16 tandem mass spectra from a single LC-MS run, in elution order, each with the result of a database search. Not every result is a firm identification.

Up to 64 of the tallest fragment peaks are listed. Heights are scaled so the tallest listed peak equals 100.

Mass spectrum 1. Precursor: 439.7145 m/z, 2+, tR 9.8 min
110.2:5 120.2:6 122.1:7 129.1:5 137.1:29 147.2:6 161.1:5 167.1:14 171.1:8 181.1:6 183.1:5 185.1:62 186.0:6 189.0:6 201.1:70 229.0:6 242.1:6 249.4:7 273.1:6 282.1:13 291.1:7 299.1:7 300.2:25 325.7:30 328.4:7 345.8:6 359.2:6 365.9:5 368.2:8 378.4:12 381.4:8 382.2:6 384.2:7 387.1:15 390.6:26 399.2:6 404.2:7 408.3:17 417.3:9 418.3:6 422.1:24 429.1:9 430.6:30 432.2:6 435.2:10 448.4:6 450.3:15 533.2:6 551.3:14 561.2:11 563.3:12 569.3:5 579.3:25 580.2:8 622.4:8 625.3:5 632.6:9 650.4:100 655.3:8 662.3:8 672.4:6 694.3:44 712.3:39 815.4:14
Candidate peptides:
#1 R(+10)GPEEDR(+10) (confident, 99%)
Peak assignments:
| m/z | ion |
|---|---|
| 167.1 | y1-H2O+ |
| 185.1 | y1+ |
| 300.2 | y2+ |
| 429.1 | y3+ |
| 430.6 | precursor-H2O++ |
| 432.2 | b4-H2O+ |
| 450.3 | b4+ |
| 551.3 | a5+ |
| 561.2 | b5-H2O+ |
| 579.3 | b5+ |
| 580.2 | b5+ isotope |
| 655.3 | y5+ |
| 694.3 | b6+ |
| 712.3 | y6+ |

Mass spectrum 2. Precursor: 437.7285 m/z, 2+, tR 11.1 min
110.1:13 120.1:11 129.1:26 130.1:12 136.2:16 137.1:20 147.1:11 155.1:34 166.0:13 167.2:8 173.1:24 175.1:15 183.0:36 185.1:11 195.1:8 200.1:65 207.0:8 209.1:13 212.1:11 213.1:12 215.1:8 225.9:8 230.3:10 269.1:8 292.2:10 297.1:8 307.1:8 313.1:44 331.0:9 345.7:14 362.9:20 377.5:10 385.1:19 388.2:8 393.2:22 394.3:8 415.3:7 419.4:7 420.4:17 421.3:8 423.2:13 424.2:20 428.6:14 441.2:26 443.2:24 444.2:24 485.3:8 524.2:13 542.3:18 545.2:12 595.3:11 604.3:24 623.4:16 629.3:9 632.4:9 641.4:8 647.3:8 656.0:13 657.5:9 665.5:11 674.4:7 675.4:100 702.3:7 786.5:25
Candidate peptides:
#1 AQAYQTGK(+8) (confident, 99%)
Peak assignments:
| m/z | ion |
|---|---|
| 136.2 | immonium Y |
| 137.1 | y1-H2O+ |
| 155.1 | y1+ |
| 183.0 | b2-NH3+ |
| 195.1 | y2-NH3+ |
| 200.1 | b2+ |
| 212.1 | y2+ |
| 313.1 | y3+ |
| 424.2 | y4-NH3+ |
| 428.6 | precursor-H2O++ |
| 441.2 | y4+ |
| 545.2 | b5-NH3+ |
| 604.3 | y5+ |
| 675.4 | y6+ |
| 702.3 | b7-H2O+ |

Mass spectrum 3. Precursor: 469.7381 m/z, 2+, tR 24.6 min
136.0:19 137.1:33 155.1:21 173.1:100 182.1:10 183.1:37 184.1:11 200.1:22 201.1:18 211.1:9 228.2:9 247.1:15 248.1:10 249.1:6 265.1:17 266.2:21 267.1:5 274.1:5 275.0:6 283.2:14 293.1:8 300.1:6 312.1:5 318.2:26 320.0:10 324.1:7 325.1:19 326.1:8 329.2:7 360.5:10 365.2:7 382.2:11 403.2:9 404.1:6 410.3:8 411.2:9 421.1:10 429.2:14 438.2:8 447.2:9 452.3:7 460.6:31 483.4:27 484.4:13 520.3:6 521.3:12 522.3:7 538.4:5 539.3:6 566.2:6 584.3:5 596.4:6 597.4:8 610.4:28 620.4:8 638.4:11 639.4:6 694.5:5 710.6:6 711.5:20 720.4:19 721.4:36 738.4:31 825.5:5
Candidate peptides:
#1 SLQYEYK(+8) (confident, 99%)
Peak assignments:
| m/z | ion |
|---|---|
| 136.0 | immonium Y |
| 137.1 | y1-H2O+ |
| 155.1 | y1+ |
| 173.1 | a2+ |
| 183.1 | b2-H2O+ |
| 201.1 | b2+ |
| 312.1 | b3-NH3+ |
| 318.2 | y2+ |
| 329.2 | b3+ |
| 429.2 | y3-H2O+ |
| 447.2 | y3+ |
| 460.6 | precursor-H2O++ |
| 610.4 | y4+ |
| 720.4 | y5-H2O+ |
| 721.4 | y5-NH3+ |
| 738.4 | y5+ |

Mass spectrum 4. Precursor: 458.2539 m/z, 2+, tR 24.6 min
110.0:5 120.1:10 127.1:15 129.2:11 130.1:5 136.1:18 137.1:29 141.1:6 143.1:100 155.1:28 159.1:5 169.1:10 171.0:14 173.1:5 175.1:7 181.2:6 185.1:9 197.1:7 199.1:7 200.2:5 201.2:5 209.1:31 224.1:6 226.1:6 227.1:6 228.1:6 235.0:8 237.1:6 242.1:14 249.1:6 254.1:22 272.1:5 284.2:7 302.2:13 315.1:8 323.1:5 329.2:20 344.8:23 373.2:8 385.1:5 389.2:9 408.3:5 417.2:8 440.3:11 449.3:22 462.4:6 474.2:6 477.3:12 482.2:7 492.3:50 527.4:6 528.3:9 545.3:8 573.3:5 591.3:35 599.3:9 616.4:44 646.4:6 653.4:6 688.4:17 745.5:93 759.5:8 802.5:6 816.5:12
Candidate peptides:
#1 GIGPVYSSK(+8) (confident, 99%)
Peak assignments:
| m/z | ion |
|---|---|
| 136.1 | immonium Y |
| 137.1 | y1-H2O+ |
| 143.1 | a2+ |
| 155.1 | y1+ |
| 171.0 | b2+ |
| 224.1 | y2-H2O+ |
| 228.1 | b3+ |
| 242.1 | y2+ |
| 329.2 | y3+ |
| 344.8 | y6++ |
| 373.2 | y7++ |
| 449.3 | precursor-H2O++ |
| 474.2 | y4-H2O+ |
| 492.3 | y4+ |
| 573.3 | y5-H2O+ |
| 591.3 | y5+ |
| 688.4 | y6+ |
| 745.5 | y7+ |

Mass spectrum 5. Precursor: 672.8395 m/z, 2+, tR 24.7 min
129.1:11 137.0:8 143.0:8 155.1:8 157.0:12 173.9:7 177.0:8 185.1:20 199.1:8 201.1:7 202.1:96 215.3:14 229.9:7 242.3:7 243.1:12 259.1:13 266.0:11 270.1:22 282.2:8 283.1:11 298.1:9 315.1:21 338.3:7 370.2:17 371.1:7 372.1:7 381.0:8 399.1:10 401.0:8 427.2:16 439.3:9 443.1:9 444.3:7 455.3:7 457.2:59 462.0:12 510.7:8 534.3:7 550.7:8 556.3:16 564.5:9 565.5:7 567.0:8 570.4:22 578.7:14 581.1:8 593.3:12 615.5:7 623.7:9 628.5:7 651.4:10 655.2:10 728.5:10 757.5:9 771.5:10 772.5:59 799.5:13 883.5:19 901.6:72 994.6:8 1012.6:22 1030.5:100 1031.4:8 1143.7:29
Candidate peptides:
#1 SNIEETTISSQK(+8) (confident, 99%)
Peak assignments:
| m/z | ion |
|---|---|
| 137.0 | y1-H2O+ |
| 155.1 | y1+ |
| 173.9 | a2+ |
| 185.1 | b2-NH3+ |
| 202.1 | b2+ |
| 283.1 | y2+ |
| 298.1 | b3-NH3+ |
| 315.1 | b3+ |
| 370.2 | y3+ |
| 427.2 | b4-NH3+ |
| 439.3 | y4-H2O+ |
| 457.2 | y4+ |
| 556.3 | b5-NH3+ |
| 570.4 | y5+ |
| 772.5 | y7+ |
| 883.5 | y8-H2O+ |
| 901.6 | y8+ |
| 1012.6 | y9-H2O+ |
| 1030.5 | y9+ |
| 1031.4 | y9+ isotope |
| 1143.7 | y10+ |

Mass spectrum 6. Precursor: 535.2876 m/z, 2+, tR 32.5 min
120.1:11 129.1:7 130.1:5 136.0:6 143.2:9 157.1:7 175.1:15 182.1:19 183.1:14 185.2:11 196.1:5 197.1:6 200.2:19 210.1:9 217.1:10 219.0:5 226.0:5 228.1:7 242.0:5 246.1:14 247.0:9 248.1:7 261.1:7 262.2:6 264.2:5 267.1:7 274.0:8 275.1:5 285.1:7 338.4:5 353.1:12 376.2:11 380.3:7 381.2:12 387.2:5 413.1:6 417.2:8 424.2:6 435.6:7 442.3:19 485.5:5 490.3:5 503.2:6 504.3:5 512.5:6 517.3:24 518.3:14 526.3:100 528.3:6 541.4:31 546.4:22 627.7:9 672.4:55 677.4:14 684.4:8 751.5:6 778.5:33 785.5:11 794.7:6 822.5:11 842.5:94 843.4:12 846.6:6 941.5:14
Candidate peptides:
#1 QVGLMVQER(+10) (confident, 99%)
Peak assignments:
| m/z | ion |
|---|---|
| 185.2 | y1+ |
| 200.2 | a2+ |
| 228.1 | b2+ |
| 267.1 | b3-H2O+ |
| 285.1 | b3+ |
| 380.3 | b4-H2O+ |
| 381.2 | b4-NH3+ |
| 424.2 | y3-H2O+ |
| 442.3 | y3+ |
| 526.3 | precursor-H2O++ |
| 541.4 | y4+ |
| 672.4 | y5+ |
| 785.5 | y6+ |
| 842.5 | y7+ |
| 843.4 | y7+ isotope |
| 941.5 | y8+ |

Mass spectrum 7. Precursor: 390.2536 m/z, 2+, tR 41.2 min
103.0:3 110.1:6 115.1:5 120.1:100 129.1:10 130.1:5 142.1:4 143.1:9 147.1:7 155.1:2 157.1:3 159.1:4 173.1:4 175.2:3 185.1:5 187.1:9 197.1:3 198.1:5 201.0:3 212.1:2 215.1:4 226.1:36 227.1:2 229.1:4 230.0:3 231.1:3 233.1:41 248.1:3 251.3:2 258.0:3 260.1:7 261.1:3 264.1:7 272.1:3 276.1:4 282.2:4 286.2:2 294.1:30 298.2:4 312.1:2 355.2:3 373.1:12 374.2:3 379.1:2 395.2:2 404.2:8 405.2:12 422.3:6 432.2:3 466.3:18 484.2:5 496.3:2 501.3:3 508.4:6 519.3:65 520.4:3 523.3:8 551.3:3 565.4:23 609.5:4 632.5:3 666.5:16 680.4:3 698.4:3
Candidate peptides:
#1 ITVALPR(+10) (probable, 90%)
Peak assignments:
| m/z | ion |
|---|---|
| 185.1 | y1+ |
| 187.1 | a2+ |
| 197.1 | b2-H2O+ |
| 215.1 | b2+ |
| 282.2 | y2+ |
| 286.2 | a3+ |
| 395.2 | y3+ |
| 466.3 | y4+ |
| 565.4 | y5+ |
| 666.5 | y6+ |

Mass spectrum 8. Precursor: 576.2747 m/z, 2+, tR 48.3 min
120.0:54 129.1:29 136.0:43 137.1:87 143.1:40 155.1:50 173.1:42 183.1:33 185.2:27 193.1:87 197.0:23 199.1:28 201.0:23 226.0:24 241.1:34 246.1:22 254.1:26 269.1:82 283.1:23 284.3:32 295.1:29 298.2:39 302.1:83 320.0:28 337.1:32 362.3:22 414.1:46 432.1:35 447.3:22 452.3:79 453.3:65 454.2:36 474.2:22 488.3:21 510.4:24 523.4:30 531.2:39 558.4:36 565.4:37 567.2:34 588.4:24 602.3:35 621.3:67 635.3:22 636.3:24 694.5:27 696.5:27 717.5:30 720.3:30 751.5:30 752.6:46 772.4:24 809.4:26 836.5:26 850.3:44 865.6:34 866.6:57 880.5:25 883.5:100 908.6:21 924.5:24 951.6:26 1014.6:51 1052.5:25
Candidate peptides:
#1 HMYVFGDFK(+8) (confident, 99%)
Peak assignments:
| m/z | ion |
|---|---|
| 120.0 | immonium F |
| 136.0 | immonium Y |
| 137.1 | y1-H2O+ |
| 155.1 | y1+ |
| 241.1 | a2+ |
| 269.1 | b2+ |
| 302.1 | y2+ |
| 414.1 | b3-H2O+ |
| 432.1 | b3+ |
| 474.2 | y4+ |
| 531.2 | b4+ |
| 567.2 | precursor-H2O++ |
| 621.3 | y5+ |
| 720.3 | y6+ |
| 850.3 | b7+ |
| 883.5 | y7+ |
| 1014.6 | y8+ |

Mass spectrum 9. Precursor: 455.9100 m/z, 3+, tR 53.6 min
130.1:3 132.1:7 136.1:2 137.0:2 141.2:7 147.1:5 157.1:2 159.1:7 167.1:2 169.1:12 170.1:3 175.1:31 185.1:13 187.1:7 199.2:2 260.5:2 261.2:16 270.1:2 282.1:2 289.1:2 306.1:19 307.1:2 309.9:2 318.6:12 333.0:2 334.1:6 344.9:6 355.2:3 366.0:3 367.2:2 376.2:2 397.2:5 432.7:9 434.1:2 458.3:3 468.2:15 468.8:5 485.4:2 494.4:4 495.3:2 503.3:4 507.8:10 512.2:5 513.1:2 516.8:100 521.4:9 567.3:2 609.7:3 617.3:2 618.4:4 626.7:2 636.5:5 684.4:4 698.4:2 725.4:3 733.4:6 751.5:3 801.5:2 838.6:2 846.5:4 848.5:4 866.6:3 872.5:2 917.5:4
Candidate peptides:
#1 FWPAIDDGLR(+10)R(+10) (confident, 99%)
Peak assignments:
| m/z | ion |
|---|---|
| 159.1 | immonium W |
| 185.1 | y1+ |
| 261.2 | y4++ |
| 306.1 | a2+ |
| 318.6 | y5++ |
| 334.1 | b2+ |
| 432.7 | y7++ |
| 468.2 | y8++ |
| 507.8 | y9-H2O++ |
| 516.8 | y9++ |
| 521.4 | y4+ |
| 636.5 | y5+ |
| 751.5 | y6+ |

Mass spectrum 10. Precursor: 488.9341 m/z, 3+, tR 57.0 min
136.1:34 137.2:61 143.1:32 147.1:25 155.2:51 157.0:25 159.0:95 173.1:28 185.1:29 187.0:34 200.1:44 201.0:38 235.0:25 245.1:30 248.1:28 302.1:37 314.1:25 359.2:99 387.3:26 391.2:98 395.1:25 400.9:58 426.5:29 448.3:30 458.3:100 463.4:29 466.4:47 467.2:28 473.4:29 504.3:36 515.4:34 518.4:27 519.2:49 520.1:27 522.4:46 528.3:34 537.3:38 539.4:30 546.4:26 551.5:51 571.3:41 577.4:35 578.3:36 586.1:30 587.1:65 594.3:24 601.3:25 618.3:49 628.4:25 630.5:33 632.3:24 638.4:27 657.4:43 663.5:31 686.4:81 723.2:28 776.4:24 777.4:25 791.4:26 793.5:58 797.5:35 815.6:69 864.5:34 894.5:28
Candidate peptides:
#1 EK(+8)AEALEDLVGFK(+8) (confident, 99%)
Peak assignments:
| m/z | ion |
|---|---|
| 137.2 | y1-H2O+ |
| 155.2 | y1+ |
| 248.1 | b2-H2O+ |
| 302.1 | y2+ |
| 359.2 | y3+ |
| 458.3 | y4+ |
| 466.4 | b4+ |
| 504.3 | b9++ |
| 537.3 | b5+ |
| 571.3 | y5+ |
| 686.4 | y6+ |
| 815.6 | y7+ |
| 894.5 | b8+ |

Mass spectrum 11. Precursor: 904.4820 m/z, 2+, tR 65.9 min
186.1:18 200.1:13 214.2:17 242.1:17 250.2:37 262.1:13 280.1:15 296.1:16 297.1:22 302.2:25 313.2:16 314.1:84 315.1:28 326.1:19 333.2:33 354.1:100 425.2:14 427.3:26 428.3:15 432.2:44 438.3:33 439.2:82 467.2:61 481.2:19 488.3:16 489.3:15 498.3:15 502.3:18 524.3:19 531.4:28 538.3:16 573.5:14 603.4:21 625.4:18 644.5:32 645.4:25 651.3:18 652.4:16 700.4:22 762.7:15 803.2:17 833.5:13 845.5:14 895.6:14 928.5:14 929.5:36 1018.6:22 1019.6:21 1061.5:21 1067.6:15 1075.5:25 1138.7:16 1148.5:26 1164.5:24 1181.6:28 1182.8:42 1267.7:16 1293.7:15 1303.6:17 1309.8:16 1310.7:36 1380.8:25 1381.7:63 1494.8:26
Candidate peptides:
#1 NAQLAQYN(deam)FILVVGEK (probable, 90%)
#2 NAQLAQ(deam)YNFILVVGEK (unlikely, 5%)
Peak assignments (first sequence):
| m/z | ion |
|---|---|
| 186.1 | b2+ |
| 296.1 | b3-H2O+ |
| 297.1 | b3-NH3+ |
| 314.1 | b3+ |
| 333.2 | y3+ |
| 427.3 | b4+ |
| 432.2 | y4+ |
| 481.2 | b5-NH3+ |
| 498.3 | b5+ |
| 531.4 | y5+ |
| 644.5 | y6+ |
| 895.6 | precursor-H2O++ |
| 1164.5 | b10+ |
| 1182.8 | y10+ |
| 1293.7 | y11-NH3+ |
| 1310.7 | y11+ |
| 1381.7 | y12+ |
| 1494.8 | y13+ |

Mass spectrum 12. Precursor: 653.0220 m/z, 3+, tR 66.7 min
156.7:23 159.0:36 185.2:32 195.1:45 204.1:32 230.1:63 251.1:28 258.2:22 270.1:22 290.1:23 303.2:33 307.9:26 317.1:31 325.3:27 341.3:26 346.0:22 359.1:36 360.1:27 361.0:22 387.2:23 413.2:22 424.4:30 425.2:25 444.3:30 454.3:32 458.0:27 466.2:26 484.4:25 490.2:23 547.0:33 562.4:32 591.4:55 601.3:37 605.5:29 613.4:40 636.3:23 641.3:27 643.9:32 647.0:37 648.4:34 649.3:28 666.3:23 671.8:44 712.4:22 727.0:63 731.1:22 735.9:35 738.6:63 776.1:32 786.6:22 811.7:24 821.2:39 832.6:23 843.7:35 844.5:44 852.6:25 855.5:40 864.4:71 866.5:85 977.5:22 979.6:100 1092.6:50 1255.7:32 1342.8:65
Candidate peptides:
#1 TQSGLQSYLLQFHGLVR(+10) (confident, 99%)
Peak assignments:
| m/z | ion |
|---|---|
| 185.2 | y1+ |
| 230.1 | b2+ |
| 317.1 | b3+ |
| 424.4 | b8-H2O++ |
| 454.3 | y4+ |
| 547.0 | y9++ |
| 591.4 | y5+ |
| 601.3 | b11-H2O++ |
| 647.0 | precursor-H2O+++ |
| 671.8 | y11++ |
| 735.9 | y12++ |
| 821.2 | y14++ |
| 864.4 | y15++ |
| 866.5 | y7+ |
| 979.6 | y8+ |
| 1092.6 | y9+ |
| 1255.7 | y10+ |
| 1342.8 | y11+ |

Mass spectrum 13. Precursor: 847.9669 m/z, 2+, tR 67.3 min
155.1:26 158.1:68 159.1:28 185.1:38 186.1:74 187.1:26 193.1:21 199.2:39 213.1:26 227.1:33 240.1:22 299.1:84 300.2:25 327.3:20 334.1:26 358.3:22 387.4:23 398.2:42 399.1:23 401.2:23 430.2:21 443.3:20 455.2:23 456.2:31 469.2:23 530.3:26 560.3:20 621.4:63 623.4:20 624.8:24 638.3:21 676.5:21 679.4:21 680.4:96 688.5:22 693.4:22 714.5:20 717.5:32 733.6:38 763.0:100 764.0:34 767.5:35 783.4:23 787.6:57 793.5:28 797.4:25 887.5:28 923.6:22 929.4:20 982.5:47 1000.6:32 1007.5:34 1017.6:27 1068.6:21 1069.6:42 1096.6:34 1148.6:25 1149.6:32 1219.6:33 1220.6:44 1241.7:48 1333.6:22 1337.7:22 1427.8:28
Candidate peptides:
#1 LIMAMQTLIPIDEAK(+8) (possible, 50%)
#2 none of these (possible, 50%)
Peak assignments:
| m/z | ion |
|---|---|
| 155.1 | y1+ |
| 199.2 | a2+ |
| 227.1 | b2+ |
| 358.3 | b3+ |
| 401.2 | a4+ |
| 560.3 | b5+ |
| 680.4 | y6+ |
| 688.5 | b6+ |
| 793.5 | y7+ |
| 1007.5 | y9+ |
| 1337.7 | y12+ |

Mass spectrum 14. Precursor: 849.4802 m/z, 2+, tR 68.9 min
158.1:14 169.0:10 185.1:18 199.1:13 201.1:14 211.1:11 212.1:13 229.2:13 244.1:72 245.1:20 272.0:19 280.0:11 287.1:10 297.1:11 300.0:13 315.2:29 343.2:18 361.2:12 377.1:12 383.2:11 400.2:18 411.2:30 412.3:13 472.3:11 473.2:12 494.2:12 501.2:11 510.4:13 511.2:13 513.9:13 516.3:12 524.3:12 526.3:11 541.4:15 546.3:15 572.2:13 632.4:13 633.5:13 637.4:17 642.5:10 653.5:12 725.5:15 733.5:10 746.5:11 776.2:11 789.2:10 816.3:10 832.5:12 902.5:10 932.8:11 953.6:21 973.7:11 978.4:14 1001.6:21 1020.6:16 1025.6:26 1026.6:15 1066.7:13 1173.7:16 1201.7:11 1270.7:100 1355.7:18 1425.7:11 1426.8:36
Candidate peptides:
#1 ISNIPSLIFLDATTGK(+8) (likely, 65%)
#2 none of these (unlikely, 35%)
Peak assignments:
| m/z | ion |
|---|---|
| 201.1 | b2+ |
| 212.1 | y2+ |
| 287.1 | a3+ |
| 297.1 | b3-H2O+ |
| 315.2 | b3+ |
| 400.2 | a4+ |
| 411.2 | b4-NH3+ |
| 725.5 | b7+ |
| 1173.7 | y11+ |
| 1270.7 | y12+ |

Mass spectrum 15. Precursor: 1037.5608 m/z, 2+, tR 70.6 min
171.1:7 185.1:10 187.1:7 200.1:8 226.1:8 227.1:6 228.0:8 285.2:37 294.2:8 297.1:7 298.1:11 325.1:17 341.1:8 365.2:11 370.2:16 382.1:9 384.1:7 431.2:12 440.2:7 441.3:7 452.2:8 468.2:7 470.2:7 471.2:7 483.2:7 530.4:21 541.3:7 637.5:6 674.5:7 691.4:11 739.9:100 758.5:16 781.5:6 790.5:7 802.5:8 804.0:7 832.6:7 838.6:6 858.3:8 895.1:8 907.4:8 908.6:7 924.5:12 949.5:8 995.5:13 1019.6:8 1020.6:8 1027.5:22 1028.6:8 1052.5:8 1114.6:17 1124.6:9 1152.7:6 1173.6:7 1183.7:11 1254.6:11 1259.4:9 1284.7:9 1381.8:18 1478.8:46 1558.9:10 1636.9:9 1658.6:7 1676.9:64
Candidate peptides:
#1 GINLPTPPGLSPGDLDVFVR(+10) (confident, 99%)
Peak assignments:
| m/z | ion |
|---|---|
| 171.1 | b2+ |
| 185.1 | y1+ |
| 285.2 | b3+ |
| 370.2 | a4+ |
| 431.2 | y3+ |
| 530.4 | y4+ |
| 691.4 | y13++ |
| 739.9 | y14++ |
| 758.5 | y6+ |
| 781.5 | y15-H2O++ |
| 790.5 | b8+ |
| 1019.6 | a11+ |
| 1027.5 | y9+ |
| 1114.6 | y10+ |
| 1173.6 | a13+ |
| 1183.7 | b13-H2O+ |
| 1284.7 | y12+ |
| 1381.8 | y13+ |
| 1478.8 | y14+ |
| 1676.9 | y16+ |

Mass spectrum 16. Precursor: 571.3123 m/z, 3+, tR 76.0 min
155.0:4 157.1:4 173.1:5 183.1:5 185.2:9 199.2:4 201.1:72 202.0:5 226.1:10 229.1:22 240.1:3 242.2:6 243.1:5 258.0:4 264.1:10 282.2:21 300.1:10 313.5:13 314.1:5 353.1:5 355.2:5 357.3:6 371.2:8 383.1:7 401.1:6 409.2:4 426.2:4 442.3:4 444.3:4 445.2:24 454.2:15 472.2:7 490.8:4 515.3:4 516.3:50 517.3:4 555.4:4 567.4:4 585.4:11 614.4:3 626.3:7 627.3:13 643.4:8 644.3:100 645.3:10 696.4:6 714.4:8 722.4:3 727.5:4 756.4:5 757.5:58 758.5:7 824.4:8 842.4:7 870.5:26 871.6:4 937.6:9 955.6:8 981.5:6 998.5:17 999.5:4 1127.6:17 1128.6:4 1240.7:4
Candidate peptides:
#1 DLATALEQLLQAYPR(+10) (confident, 99%)
Peak assignments:
| m/z | ion |
|---|---|
| 185.2 | y1+ |
| 201.1 | a2+ |
| 229.1 | b2+ |
| 264.1 | y2-H2O+ |
| 282.2 | y2+ |
| 300.1 | b3+ |
| 383.1 | b4-H2O+ |
| 401.1 | b4+ |
| 444.3 | a5+ |
| 445.2 | y3+ |
| 454.2 | b5-H2O+ |
| 472.2 | b5+ |
| 516.3 | y4+ |
| 517.3 | y4+ isotope |
| 555.4 | y9-H2O++ |
| 567.4 | b6-H2O+ |
| 585.4 | b6+ |
| 626.3 | y5-H2O+ |
| 627.3 | y5-NH3+ |
| 644.3 | y5+ |
| 645.3 | y5+ isotope |
| 696.4 | b7-H2O+ |
| 714.4 | b7+ |
| 757.5 | y6+ |
| 758.5 | y6+ isotope |
| 824.4 | b8-H2O+ |
| 842.4 | b8+ |
| 870.5 | y7+ |
| 871.6 | y7+ isotope |
| 937.6 | b9-H2O+ |
| 955.6 | b9+ |
| 981.5 | y8-NH3+ |
| 998.5 | y8+ |
| 999.5 | y8+ isotope |
| 1127.6 | y9+ |
| 1128.6 | y9+ isotope |
| 1240.7 | y10+ |

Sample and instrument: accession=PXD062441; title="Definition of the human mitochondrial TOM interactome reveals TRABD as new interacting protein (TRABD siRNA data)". The specimen is from Homo sapiens. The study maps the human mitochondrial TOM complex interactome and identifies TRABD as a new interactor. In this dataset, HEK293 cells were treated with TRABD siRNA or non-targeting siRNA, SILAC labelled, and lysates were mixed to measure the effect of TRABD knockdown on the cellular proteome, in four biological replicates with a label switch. The sample: strain: HEK293 Flp-In T-REx; material: whole cell lysate; medium: SILAC DMEM high glucose with 10% dialyzed FBS; time: 72 h after siRNA transfection; silac mix: TRABD siRNA versus non-targeting siRNA. Proteins were cut into peptides with trypsin. Instrument = Orbitrap Ascend; fragmentation = HCD. Low-resolution MS/MS; allow 0.5 m/z on fragment masses.